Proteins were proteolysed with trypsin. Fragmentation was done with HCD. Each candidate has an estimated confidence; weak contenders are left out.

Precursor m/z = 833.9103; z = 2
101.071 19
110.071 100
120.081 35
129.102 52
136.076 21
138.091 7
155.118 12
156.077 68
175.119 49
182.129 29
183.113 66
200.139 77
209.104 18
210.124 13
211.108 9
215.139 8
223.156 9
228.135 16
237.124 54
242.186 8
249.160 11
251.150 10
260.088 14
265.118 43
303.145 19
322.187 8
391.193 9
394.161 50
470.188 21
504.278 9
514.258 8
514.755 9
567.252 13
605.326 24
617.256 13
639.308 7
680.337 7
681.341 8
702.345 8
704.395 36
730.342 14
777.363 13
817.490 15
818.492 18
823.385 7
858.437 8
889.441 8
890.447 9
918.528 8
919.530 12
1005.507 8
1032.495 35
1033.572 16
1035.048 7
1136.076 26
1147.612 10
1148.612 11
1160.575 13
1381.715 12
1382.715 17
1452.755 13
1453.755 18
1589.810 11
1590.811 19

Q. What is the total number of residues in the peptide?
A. Number of residues: 13.

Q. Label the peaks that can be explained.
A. 156.08 y1+; 303.15 y2+; 1160.58 y9+; 265.12 b2+; 394.16 b3+; 237.12 a2+; 470.19 int PDEQ; 617.26 int PDEQF; 730.34 int PDEQFL; 101.07 imm Q; 110.07 imm H; 120.08 imm F; 136.08 imm Y

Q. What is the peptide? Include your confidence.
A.
1) TYEIKPDEQFLFH (prob. 0.99)

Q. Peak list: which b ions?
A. b2 and b3.